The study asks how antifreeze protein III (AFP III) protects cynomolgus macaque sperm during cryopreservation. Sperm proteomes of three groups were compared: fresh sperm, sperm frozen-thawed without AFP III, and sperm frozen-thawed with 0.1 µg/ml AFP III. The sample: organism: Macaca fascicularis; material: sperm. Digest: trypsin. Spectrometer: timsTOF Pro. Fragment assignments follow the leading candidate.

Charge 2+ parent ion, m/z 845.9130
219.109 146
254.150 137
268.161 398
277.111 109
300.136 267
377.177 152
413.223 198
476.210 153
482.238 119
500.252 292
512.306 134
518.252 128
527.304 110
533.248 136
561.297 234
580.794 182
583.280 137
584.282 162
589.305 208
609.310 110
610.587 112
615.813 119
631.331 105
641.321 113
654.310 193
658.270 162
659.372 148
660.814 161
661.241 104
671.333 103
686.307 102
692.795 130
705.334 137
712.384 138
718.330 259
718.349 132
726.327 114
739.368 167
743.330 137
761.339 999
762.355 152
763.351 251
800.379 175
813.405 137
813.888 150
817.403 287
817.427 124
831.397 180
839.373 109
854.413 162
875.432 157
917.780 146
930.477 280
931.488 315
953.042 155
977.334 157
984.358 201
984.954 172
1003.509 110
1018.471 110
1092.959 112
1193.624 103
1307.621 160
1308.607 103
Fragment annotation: 533.248 = y5; 761.339 = y7; 219.109 = b2; 476.210 = b5; 589.305 = b6; 718.349 = b7; 817.403 = b8; 930.477 = b9; 743.330 = y7-H2O; 561.297 = a6; 300.136 = internal PMA; 500.252 = internal PMALS; 931.488 = b9 M+1
Peptide call: AFADALEVIPMALSEN
Certainty: likely
Precursor neutral mass: 1689.811 Da